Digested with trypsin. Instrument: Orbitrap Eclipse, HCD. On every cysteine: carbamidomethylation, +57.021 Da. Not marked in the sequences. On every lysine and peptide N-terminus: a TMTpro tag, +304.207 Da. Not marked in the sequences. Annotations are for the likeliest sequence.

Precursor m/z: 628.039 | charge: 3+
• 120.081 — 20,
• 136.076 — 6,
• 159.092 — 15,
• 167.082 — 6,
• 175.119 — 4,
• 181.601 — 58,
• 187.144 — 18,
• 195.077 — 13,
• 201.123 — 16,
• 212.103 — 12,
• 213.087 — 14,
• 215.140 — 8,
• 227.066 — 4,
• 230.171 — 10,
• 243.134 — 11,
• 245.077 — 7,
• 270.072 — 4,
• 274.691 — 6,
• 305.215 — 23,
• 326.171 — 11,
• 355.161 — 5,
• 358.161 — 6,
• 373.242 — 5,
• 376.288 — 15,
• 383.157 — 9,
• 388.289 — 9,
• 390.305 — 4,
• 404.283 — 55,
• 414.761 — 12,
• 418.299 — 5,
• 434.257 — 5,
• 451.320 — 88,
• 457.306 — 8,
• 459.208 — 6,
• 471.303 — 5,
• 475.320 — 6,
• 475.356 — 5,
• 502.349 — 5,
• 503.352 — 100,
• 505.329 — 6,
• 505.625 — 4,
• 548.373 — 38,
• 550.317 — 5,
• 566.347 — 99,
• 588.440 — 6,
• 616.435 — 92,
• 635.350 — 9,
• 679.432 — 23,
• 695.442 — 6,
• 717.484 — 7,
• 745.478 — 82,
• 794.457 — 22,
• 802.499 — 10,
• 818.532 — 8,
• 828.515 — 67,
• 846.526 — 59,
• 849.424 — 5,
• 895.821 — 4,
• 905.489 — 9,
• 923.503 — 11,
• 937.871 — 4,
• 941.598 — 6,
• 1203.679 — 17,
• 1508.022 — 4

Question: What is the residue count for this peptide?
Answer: 11 amino acid residues.

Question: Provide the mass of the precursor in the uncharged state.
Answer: The calculation (m/z − 1.00728) × 3 returns 1881.095 Da.

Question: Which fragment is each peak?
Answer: 451.320 = y1, 566.347 = y2, 679.432 = y3, 794.457 = y4, 923.503 = y5, 404.283 = b1, 503.352 = b2, 616.435 = b3, 745.478 = b4, 846.526 = b5, 1203.679 = b8, 905.489 = y5-H2O, 828.515 = b5-H2O, 941.598 = b6-H2O, 376.288 = a1, 475.356 = a2, 588.440 = a3, 717.484 = a4, 818.532 = a5, 187.144 = int. TL-CO, 215.140 = int. TL, 227.066 = int. ED-H2O, 243.134 = int. LE, 245.077 = int. ED, 358.161 = int. LED, 459.208 = int. TLED, 305.215 = intact tag

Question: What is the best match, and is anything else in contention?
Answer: VVLETLEDIDK (0.99)

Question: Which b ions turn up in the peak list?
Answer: b1, b2, b3, b4, b5 and b8.

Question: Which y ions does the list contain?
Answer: y1, y2, y3, y4 and y5.

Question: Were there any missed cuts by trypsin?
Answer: There are none.